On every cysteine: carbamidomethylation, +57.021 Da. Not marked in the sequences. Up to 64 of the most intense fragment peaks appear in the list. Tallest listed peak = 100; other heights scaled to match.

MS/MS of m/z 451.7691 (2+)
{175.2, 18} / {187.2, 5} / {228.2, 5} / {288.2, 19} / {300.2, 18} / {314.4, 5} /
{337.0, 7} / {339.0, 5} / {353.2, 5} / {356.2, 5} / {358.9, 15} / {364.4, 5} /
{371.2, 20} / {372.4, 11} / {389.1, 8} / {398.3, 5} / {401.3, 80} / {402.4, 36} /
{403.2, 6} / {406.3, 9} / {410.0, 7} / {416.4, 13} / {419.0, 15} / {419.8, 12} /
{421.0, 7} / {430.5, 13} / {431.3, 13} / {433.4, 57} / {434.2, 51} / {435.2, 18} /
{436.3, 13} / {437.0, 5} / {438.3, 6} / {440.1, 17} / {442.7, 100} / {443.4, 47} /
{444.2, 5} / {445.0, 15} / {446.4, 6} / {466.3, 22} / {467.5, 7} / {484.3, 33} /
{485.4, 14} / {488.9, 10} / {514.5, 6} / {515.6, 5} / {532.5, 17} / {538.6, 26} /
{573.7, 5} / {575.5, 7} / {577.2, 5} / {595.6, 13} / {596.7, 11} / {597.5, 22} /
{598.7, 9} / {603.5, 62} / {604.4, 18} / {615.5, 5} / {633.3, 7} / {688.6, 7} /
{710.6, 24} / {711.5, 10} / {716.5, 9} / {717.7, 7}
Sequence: EGTTIIIR, confident
Modifications: none | Chemical formula: C39H71N11O13 | Calculated monoisotopic mass: 901.5233 Da | Mass error: +0.4 ppm | Bonds covered: 4 of 7 | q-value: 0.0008 | Species: Selaginella moellendorffii | Order not fixed by the main ion series: E1-G2
Peak assignments: 175.2 -> y1, 187.2 -> b2, 288.2 -> y2 or b3, 358.9 -> y6^2+, 371.2 -> b4-18, 389.1 -> b4, 401.3 -> y3, 442.7 -> precursor-18^2+, 484.3 -> b5-18, 485.4 -> b5-18 isotope, 514.5 -> y4, 597.5 -> b6-18 or y5-18, 710.6 -> b7-18, 711.5 -> b7-18 isotope, 716.5 -> y6

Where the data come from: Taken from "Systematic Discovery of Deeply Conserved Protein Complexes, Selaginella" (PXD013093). The sample was prepared from Selaginella moellendorffii. Recorded for this sample: run type: fraction series; material: green tissue; extract: native protein extract, size exclusion chromatography; fraction: SEC fraction 33. enzyme=trypsin. What were the spectra measured on? Orbitrap Fusion Lumos. MS2 resolution: low (0.5 m/z tolerance).